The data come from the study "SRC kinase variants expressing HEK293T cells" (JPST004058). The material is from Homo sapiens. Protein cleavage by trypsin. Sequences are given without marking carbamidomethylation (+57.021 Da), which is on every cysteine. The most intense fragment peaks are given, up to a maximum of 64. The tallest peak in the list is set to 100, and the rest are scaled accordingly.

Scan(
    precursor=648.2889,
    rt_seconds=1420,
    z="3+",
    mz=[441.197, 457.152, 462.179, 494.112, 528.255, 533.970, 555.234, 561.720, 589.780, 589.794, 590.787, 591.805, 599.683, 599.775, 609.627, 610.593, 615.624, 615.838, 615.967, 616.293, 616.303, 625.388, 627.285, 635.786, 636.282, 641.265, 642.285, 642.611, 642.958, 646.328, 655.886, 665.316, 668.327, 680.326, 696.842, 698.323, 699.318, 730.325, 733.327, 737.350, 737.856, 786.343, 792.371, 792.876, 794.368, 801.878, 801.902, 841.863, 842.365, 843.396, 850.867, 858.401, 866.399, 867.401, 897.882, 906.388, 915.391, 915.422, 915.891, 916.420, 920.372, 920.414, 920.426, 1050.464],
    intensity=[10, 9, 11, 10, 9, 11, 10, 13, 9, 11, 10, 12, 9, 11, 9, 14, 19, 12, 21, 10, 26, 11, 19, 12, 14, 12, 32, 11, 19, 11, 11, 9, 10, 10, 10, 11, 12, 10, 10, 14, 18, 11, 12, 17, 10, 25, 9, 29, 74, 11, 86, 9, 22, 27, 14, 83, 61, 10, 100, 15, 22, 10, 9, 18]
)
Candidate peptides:
1. IEENS(ph)LKEEESIEGEK (0.65)
2. IEENSLKEEES(ph)IEGEK (0.30)
Too few site-determining ions to place the modification firmly.
Protein match: Chromodomain-helicase-DNA-binding protein 4 (CHD4, Q14839)
Taxon: Homo sapiens
Identified fragments (first sequence):
915.891: y15^2 13C
850.867: y14^2
906.388: y15-18^2
842.365: y14-17^2
915.391: y15^2
642.285: precursor-18^3
841.863: y14-18^2
801.878: y14-98^2
866.399: y15-98^2
615.624: precursor-98^3
737.856: y13-98^2 13C
610.593: y15^3
737.350: y13-98^2
635.786: b11-98^2
641.265: b10^2
786.343: y13^2
642.611: precursor-17^3
680.326: y12-98^2
668.327: b6-98
555.234: b5-98
920.426: y8